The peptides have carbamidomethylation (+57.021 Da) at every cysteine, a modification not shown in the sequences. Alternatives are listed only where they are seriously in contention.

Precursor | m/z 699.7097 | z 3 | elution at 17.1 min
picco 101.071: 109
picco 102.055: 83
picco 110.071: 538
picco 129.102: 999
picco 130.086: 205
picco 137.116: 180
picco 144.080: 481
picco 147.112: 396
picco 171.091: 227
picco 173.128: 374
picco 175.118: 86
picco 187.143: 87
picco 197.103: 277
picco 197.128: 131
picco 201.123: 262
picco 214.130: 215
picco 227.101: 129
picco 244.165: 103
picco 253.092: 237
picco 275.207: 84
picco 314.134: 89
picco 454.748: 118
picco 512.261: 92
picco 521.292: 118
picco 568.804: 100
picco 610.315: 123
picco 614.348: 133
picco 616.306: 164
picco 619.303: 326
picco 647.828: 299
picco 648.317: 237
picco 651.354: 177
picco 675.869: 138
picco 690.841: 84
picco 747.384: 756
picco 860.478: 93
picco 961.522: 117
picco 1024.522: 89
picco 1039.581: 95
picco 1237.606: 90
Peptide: GRPPKDEKDLTIPESSTVK
Confidence in the match: 99%
Runners-up: -
Monoisotopic mass: 2096.1113 Da | Matched intensity: 46% | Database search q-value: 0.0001 | Protein's organism: Homo sapiens | Residues whose order the peaks leave open: G1-R2, P3-D6, E7-K8, T11-I12, P13-E14, S15-V18
Explained peaks: y1-H2O = 129.102 | y7 = 747.384 | y1 = 147.112 | b2-NH3 = 197.103 | b2 = 214.130 | y1-NH3 = 130.086 | b6 = 651.354 | b12(2+) = 675.869 | b11-H2O(2+) = 610.315 | y5 = 521.292 | b8(2+) = 454.748 | y9 = 961.522 | b10(2+) = 568.804 | b9(2+) = 512.261 | internal PES = 314.134 | imm. E = 102.055

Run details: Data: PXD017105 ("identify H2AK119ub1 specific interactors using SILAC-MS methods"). The biological material was derived from Homo sapiens. Experimental condition: strain: HEK293T; material: nuclear extract pull-down; extract: mononucleosome pull-down, in-gel digest; bait: H2AK119ub1 mononucleosome and unmodified H2A mononucleosome mixed. The digestion used trypsin. Precursors were fragmented using HCD; instrument: Q Exactive.